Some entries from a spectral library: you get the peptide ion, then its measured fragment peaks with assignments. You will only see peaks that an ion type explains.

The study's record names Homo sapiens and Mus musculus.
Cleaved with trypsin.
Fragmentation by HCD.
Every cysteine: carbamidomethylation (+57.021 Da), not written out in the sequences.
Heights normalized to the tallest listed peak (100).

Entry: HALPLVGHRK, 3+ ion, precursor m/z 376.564
110.071 100 imm H
129.102 60 y1-H2O
147.112 33 y1
209.104 33 b2
220.641 16 y3 2+
249.150 21 y4 2+
322.186 49 b3
419.238 19 b4
497.299 73 y4
532.323 39 b5
596.363 31 y5
ID confidence: 99%

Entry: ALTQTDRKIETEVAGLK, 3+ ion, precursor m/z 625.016
129.102 35 y1-H2O
130.086 14 y1-NH3
147.112 24 y1
157.133 70 a2
185.128 30 b2
215.140 5 internal-LT
230.114 10 internal-TQ
317.219 5 y3
388.259 6 y4
514.294 6 b9 2+
563.641 26 y15 3+
601.337 8 y16 3+
612.300 10 b6-H2O
619.014 8 prec-H2O 3+
622.373 10 y11 2+
679.884 8 y12 2+
717.416 7 y7
730.407 28 y13 2+
785.920 6 y14-NH3 2+
786.428 8 y14-NH3 2+ iso1
794.440 33 y14 2+
835.956 7 y15-H2O 2+
836.452 9 y15-NH3 2+
844.962 100 y15 2+
901.506 5 y16 2+
914.508 5 b8
ID confidence: 99%

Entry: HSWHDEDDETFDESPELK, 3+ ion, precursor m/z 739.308
110.071 79 imm H
120.081 88 imm F
129.102 100 y1-H2O
147.113 53 y1
225.098 25 b2
260.196 24 y2
486.289 33 y4
511.683 83 b8 2+
573.314 32 y5
576.201 36 b9 2+
617.721 39 b10-H2O 2+
702.369 40 y6
817.391 73 y7
964.464 48 y8
1022.363 25 b8
1065.513 29 y9
1151.412 23 b9
ID confidence: 99%

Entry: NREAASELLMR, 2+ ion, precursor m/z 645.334
112.087 3 imm R-NH3
158.092 4 y1-NH3
175.119 40 y1
254.125 17 b2-NH3
271.152 11 b2
289.131 13 y2-NH3
306.156 6 y2
379.678 2 b7 2+
383.167 6 b3-NH3
402.217 3 y3-NH3
419.239 3 y3
436.220 5 b8 2+
454.205 4 b4-NH3
532.326 17 y4
542.260 2 b5
579.798 4 y10-NH3 2+
588.318 3 y10 2+
636.329 22 prec-H2O 2+
636.821 100 prec-NH3 2+
730.350 5 a7
741.317 3 b7-NH3
748.400 17 y6
758.343 27 b7
819.438 17 y7
843.429 3 a8
854.408 3 b8-NH3
871.425 22 b8
890.477 27 y8
956.508 6 a9
967.503 3 b9-NH3
984.504 28 b9
1019.516 44 y9
1087.561 12 a10
1115.543 22 b10
ID confidence: 99%

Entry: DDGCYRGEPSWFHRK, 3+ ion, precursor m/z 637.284
110.072 7 imm H
120.080 22 imm F
129.102 10 y1-H2O
133.043 8 imm C(cam)
159.091 72 imm W
185.092 7 internal-PS
203.066 28 a2
220.640 12 y3 2+
231.061 34 b2
294.173 23 y4 2+
303.215 11 y2
387.212 22 y5 2+
430.730 9 y6 2+
440.272 41 y3
479.256 60 y7 2+
560.601 31 y13 3+
587.342 81 y4
598.940 20 y14 3+
631.281 27 prec-H2O 3+
731.870 25 y11 2+
773.420 50 y5
811.886 17 y12 2+
831.388 10 y13-H2O 2+
831.887 15 y13-NH3 2+
840.395 100 y13 2+
860.450 37 y6
897.906 11 y14 2+
925.344 19 a8
935.334 7 b8-H2O
953.340 82 b8
957.502 31 y7
1119.408 17 b10-H2O
1137.421 33 b10
1323.505 11 b11
ID confidence: 99%